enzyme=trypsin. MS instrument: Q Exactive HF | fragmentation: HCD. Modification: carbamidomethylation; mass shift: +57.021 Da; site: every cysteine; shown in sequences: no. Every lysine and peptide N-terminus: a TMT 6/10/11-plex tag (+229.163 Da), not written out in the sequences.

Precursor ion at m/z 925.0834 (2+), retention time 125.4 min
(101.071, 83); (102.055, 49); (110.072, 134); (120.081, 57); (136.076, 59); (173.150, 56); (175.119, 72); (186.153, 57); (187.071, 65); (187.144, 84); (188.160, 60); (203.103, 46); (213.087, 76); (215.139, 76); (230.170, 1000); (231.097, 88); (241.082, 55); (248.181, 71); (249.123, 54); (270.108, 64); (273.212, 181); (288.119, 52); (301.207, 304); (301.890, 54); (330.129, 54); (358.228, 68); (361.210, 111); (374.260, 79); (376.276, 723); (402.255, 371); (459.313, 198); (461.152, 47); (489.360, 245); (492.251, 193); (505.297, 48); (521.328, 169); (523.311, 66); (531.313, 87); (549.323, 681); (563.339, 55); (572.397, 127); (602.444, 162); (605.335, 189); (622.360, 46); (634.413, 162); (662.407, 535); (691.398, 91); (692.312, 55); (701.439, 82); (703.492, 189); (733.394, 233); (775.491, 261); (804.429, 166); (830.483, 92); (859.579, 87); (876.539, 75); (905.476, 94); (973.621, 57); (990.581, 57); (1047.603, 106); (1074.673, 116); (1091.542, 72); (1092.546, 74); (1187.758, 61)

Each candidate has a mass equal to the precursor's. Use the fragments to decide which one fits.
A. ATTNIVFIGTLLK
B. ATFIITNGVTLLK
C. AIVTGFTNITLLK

Candidate B, ATFIITNGVTLLK. How many b and y ions does each candidate match? 6 for A, 16 for B and 5 for C.

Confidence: confident, 99%
Annotation: 376.276 y1+ +K | 489.360 y2+ +L | 602.444 y3+ +L | 703.492 y4+ +T | 859.579 y6+ +GV | 973.621 y7+ +N | 1074.673 y8+ +T | 1187.758 y9+ +I | 301.207 b1+ +A | 402.255 b2+ +T | 549.323 b3+ +F | 662.407 b4+ +I | 775.491 b5+ +I | 876.539 b6+ +T | 990.581 b7+ +N | 1047.603 b8+ +G | 531.313 b3-H2O+ | 273.212 a1+ | 374.260 a2+ | 521.328 a3+ | 634.413 a4+ | 187.144 internal-IT-CO | 215.139 internal-IT | 249.123 internal-TF | 120.081 immonium F | 230.170 intact tag